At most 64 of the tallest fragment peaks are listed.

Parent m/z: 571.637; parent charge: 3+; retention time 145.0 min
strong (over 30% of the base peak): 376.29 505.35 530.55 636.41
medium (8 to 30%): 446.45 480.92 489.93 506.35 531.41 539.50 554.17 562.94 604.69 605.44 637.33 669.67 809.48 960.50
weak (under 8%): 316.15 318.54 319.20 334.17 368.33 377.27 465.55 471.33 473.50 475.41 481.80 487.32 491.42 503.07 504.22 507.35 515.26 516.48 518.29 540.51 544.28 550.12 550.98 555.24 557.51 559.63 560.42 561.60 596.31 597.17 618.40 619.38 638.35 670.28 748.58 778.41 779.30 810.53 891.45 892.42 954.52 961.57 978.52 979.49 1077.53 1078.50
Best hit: [TMT6plex]-SSQDMLSVMEK[TMT6plex]
Match confidence: almost certain, 99%
Not ruled out: -
Elemental formula: C66[13C]8H127N15[15N]2O24S2 | Theoretical neutral mass: 1711.8890 Da | Bond coverage: 6 of 10 | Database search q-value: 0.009 | Source protein: Plasma protease C1 inhibitor (Serping1, P97290) | Residues: 409-419 | Organism: Mus musculus | Observed mass: 1711.889 Da
Interpreted peaks:
y1	376.29
y1 13C	377.27
b6(2+)	446.45
b7-18(2+)	480.92
y2-18	487.32
b7(2+)	489.93
y2	505.35
y2 13C	506.35
b3-17	515.26
b8-18(2+)	530.55
b8(2+)	539.50
b9(2+)	604.69
y3-18	618.40
y3	636.41
y3 13C	637.33
b10(2+)	669.67
b5	778.41
b5 13C	779.30
b6	891.45
b6 13C	892.42
b7-18	960.50
b7-18 13C	961.57
b7	978.52
b8	1077.53
b8 13C	1078.50

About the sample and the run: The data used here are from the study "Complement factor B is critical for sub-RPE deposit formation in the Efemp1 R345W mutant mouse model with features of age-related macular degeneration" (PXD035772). The analysed material came from Mus musculus. Digestion protease: trypsin. Setup: Orbitrap Fusion Lumos, CID. Expect fragment mass errors of up to 0.5 m/z.